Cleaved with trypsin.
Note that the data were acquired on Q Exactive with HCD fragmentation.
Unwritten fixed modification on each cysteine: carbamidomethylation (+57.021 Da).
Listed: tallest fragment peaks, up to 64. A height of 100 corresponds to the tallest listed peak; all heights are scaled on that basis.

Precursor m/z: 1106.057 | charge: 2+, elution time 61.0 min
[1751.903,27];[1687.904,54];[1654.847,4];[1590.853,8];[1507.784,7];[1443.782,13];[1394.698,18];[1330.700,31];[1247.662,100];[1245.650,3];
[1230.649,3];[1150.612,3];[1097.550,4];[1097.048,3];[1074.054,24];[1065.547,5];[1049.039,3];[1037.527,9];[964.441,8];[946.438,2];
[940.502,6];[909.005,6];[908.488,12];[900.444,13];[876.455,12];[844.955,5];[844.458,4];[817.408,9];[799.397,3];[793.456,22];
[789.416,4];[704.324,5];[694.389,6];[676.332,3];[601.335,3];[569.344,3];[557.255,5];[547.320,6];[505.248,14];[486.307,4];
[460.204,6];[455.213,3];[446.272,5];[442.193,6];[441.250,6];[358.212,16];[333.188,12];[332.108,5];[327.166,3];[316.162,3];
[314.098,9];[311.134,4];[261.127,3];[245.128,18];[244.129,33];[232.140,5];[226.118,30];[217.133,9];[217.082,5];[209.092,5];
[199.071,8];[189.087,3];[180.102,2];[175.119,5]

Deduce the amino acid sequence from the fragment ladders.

Since the precursor at m/z 1106.057 has charge 2+, its neutral mass is 2210.099 Da.

y ions: C-terminus first, starting mass water plus a proton (19.018):
y1 175.119: +156.101 = R
y2 232.140: +57.021 = G
y3 333.188: +101.048 = T
y4 446.272: +113.084 = L/I
y5 547.320: +101.048 = T
y6 694.389: +147.069 = F
y7 793.456: +99.067 = V
y8 908.488: +115.032 = D
y9 1037.527: +129.039 = E
y10 1150.612: +113.085 = L/I
y11 1247.662: +97.050 = P
y12 1394.698: +147.036 = M(+15.99)
y13 1507.784: +113.086 = L/I
y14 1654.847: +147.063 = F
y15 1751.903: +97.056 = P
From the end of the y ladder to the whole peptide (MH+): 459.20 = unidentified residues

Take a proton (1.007) as the start and read the b series from the N-terminus:
b2 217.082: +216.075 = a mass that would fit D + T, or E + S
b3 332.108: +115.026 = D
b4 460.204: +128.096 = K
b5 557.255: +97.051 = P
b6 704.324: +147.069 = F
b7 817.408: +113.084 = L/I
b8 964.441: +147.033 = M(+15.99)

The steps fix <gap 216.075>DKPFLM[+15.9949]PLEDVFTLTGR, where a mass stands for residues that they leave open. Each L may be isoleucine.

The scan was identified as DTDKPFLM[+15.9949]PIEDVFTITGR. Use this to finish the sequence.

DT weighs 216.075, for the gap of 216.075.
Calculated mass 2210.093 Da; observed 2210.099 Da.

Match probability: 99%
Interpreted peaks: 1247.662 is y11+, 1687.904 is y15-CH4SO+, 244.129 is int DK, 1330.700 is y12-CH4SO+, 1751.903 is y15+, 1074.054 is prec-CH4SO++, 793.456 is y7+, 245.128 is int PF, 1394.698 is y12+, 358.212 is int PFL, 505.248 is int PFLM[+15.9949], 900.444 is b8-CH4SO+, 1443.782 is y13-CH4SO+, 908.488 is y8+, 876.455 is y15++, 333.188 is y3+, 817.408 is b7+, 314.098 is b3-H2O+, 217.133 is int PF-CO, 1037.527 is y9+, 199.071 is b2-H2O+, 964.441 is b8+, 1590.853 is y14-CH4SO+, 1507.784 is y13+, 940.502 is y16++, 694.389 is y6+, 547.320 is y5+, 442.193 is b4-H2O+, 460.204 is b4+, 332.108 is b3+, 557.255 is b5+, 844.955 is y15-CH4SO++ 13C, 217.082 is b2+, 704.324 is b6+, 232.140 is y2+, 175.119 is y1+, 446.272 is y4+, 844.458 is y15-CH4SO++, 789.416 is a7+, 1097.550 is prec-NH3++, 1654.847 is y14+, 486.307 is int KPFL, 455.213 is int PIED, 189.087 is a2+, 1150.612 is y10+, 799.397 is b7-H2O+, 1097.048 is prec-H2O++, 676.332 is a6+, 261.127 is int LM[+15.9949], 316.162 is y3-NH3+, 946.438 is b8-H2O+